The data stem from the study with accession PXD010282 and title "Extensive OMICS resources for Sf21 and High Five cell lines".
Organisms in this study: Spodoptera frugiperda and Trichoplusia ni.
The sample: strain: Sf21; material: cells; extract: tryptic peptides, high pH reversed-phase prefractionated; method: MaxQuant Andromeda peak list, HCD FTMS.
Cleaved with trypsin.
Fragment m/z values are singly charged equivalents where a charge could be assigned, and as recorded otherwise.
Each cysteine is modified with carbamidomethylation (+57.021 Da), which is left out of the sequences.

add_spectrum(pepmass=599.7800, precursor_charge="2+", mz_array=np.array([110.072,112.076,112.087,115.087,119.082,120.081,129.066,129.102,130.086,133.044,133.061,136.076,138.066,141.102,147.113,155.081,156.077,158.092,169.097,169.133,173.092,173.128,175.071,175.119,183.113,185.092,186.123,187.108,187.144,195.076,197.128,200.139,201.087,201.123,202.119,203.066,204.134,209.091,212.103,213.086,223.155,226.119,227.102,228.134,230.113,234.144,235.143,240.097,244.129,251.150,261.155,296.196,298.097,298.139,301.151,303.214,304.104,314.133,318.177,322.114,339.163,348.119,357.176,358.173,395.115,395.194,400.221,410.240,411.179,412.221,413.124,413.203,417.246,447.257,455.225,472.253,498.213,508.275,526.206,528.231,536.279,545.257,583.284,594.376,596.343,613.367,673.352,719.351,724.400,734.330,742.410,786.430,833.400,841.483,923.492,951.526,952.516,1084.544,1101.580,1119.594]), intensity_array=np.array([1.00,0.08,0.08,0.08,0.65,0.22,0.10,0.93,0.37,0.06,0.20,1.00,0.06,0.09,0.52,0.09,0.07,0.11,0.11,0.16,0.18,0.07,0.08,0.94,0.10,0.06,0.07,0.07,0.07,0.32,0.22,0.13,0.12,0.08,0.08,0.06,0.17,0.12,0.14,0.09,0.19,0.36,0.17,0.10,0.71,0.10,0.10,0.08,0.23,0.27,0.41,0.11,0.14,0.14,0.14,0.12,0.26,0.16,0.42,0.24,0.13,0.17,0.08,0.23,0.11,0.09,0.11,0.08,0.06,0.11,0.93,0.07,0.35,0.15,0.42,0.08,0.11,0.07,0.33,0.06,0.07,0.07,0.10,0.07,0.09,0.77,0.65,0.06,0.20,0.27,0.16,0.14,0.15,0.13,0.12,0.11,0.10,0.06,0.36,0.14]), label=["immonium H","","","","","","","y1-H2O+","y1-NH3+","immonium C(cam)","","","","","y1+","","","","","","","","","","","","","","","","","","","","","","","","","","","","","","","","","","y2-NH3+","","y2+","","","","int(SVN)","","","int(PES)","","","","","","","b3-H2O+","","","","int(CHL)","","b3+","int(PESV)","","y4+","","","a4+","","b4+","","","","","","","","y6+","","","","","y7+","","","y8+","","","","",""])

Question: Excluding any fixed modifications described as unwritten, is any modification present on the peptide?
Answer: No modification to report.

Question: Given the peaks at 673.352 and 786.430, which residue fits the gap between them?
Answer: Measured gap 113.078 versus residue mass 113.084: a match to leucine or isoleucine (L/I).

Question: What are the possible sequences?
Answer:
  DCHLPESVNK (very high, 99%)

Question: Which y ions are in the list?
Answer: y1, y2, y4, y6, y7 and y8.

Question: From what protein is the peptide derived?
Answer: SFRICE_000643 (SFRICE_000643, A0A2H1WGF8, Spodoptera frugiperda), residues 110 to 119.

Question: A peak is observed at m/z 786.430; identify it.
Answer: m/z 786.430 represents y7+, namely the last 7 residues (LPESVNK), charge 1+.